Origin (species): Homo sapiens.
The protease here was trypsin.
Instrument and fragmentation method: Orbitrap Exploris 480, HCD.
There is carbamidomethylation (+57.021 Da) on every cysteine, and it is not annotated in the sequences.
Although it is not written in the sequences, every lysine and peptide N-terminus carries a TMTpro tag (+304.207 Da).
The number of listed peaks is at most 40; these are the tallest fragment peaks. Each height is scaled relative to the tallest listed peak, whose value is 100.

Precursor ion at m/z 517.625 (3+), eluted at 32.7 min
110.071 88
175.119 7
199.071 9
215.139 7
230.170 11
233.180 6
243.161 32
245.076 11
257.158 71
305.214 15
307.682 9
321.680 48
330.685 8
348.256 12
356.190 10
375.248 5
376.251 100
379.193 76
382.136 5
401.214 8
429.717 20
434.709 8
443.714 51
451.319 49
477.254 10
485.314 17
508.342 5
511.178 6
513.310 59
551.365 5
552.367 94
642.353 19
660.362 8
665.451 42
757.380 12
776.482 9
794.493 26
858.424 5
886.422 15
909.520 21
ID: AHEN(deam)EITK, very high
Modifications: deamidation on N4; Molecular formula: C55[13C]14H113N13[15N]4O22; Matched intensity: 85%; Backbone bonds with an ion: 7 of 7; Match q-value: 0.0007; Protein's organism: Homo sapiens; Stretches of unproven order: none
Ions assigned:
110.071	immonium H
215.139	internal IT
245.076	internal EN(deam)
257.158	b2(2+)
305.214	whole tag
321.680	b3(2+)
348.256	a1
376.251	b1
379.193	b4(2+)
382.136	internal HEN(deam)
434.709	b5-18(2+)
443.714	b5(2+)
451.319	y1
485.314	a2
511.178	internal HEN(deam)E
513.310	b2
552.367	y2
642.353	b3
665.451	y3
757.380	b4
776.482	y4-18
794.493	y4
858.424	a5
886.422	b5
909.520	y5